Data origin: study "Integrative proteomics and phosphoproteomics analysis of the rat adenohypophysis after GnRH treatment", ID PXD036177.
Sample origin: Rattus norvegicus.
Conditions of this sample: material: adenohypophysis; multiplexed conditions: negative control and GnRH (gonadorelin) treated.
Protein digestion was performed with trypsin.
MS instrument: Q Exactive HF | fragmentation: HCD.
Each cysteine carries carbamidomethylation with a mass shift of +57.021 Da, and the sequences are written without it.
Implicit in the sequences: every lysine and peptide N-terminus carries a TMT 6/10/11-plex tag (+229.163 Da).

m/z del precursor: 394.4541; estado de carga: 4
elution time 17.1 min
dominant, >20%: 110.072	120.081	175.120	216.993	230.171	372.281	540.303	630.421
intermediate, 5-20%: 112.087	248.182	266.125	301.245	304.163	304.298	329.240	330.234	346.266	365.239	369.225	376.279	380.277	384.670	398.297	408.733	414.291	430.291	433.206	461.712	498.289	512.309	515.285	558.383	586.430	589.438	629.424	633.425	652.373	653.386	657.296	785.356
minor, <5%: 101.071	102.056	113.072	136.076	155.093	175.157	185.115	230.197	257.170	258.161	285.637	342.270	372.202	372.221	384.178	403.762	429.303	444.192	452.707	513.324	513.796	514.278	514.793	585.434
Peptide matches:
#1 YFLHQSHEER - 0.99
Modifications: only the fixed ones | Mass error: +2.1 ppm | Share of listed intensity explained: 43% | Backbone bonds with an ion: 8 of 9 | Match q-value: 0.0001 | Precursor neutral mass: 1573.787 Da
Identified fragments:
- Q immonium, 101.071
- E immonium, 102.056
- H immonium, 110.072
- R-NH3 immonium, 112.087
- F immonium, 120.081
- Y immonium, 136.076
- y1, 175.120
- whole tag, 230.171
- y4++, 285.637
- y2, 304.163
- a1, 365.239
- y6-H2O++, 384.178
- y6-NH3++, 384.670
- y3, 433.206
- y7-H2O++, 452.707
- y7++, 461.712
- a2, 512.309
- b2, 540.303
- b3, 653.386
- y5, 657.296
- y6, 785.356